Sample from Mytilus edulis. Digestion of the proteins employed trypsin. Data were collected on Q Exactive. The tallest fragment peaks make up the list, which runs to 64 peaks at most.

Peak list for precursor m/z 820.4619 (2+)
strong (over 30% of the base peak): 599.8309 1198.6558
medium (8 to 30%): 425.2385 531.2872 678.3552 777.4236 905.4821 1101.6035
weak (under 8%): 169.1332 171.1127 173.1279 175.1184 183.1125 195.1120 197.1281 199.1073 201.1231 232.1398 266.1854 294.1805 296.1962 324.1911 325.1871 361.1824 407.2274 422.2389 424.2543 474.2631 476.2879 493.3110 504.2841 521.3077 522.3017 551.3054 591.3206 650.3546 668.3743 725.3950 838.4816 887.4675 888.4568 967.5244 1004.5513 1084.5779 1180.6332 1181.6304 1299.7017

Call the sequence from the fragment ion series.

The uncharged mass of the precursor at m/z 820.4619 (2+) is 1638.909 Da.

From a start of water plus a proton (19.018), the y ions read from the C-terminal end:
y1 175.1184: +156.1006 = R
y2 232.1398: +57.0214 = G
y3 361.1824: +129.0426 = E
y4 474.2631: +113.0807 = L/I
y5 531.2872: +57.0241 = G
y6 678.3552: +147.0680 = F
y7 777.4236: +99.0684 = V
y8 905.4821: +128.0585 = Q
y9 1004.5513: +99.0692 = V
y10 1101.6035: +97.0522 = P
y11 1198.6558: +97.0523 = P
y12 1299.7017: +101.0459 = T
Whole peptide (MH+) minus the last y ion: 340.21 = a stretch of undetermined residues

Sequence with mass gaps: [340.21 Da]TPPVQVFGLEGR. L = Leu or Ile.

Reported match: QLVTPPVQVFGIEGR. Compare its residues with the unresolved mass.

340.21: QLV, 340.211 by calculation
Peptide mass: 1638.909 Da (calculated).

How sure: 0.99
Ion assignments: {"169.13": "internal-PV-CO", "171.11": "internal-GI", "173.13": "internal-VT-CO", "175.12": "y_1", "183.11": "internal-VT-H2O", "195.11": "internal-PP", "197.13": "internal-PV", "199.11": "internal-TP", "201.12": "internal-VT", "232.14": "y_2", "294.18": "internal-PPV", "324.19": "b_3-NH3", "325.19": "internal-PVQ", "361.18": "y_3", "422.24": "internal-PPVQ", "424.25": "b_4-H2O", "425.24": "b_4-NH3", "474.26": "y_4", "521.31": "b_5-H2O", "531.29": "y_5", "551.31": "y_10 2+", "591.32": "y_11-NH3 2+", "599.83": "y_11 2+", "650.35": "y_12 2+", "668.37": "internal-PPVQVF", "678.36": "y_6", "777.42": "y_7", "887.47": "y_8-H2O", "888.46": "y_8-NH3", "905.48": "y_8", "1004.55": "y_9", "1084.58": "y_10-NH3", "1101.60": "y_10", "1181.63": "y_11-NH3", "1198.66": "y_11", "1299.70": "y_12"}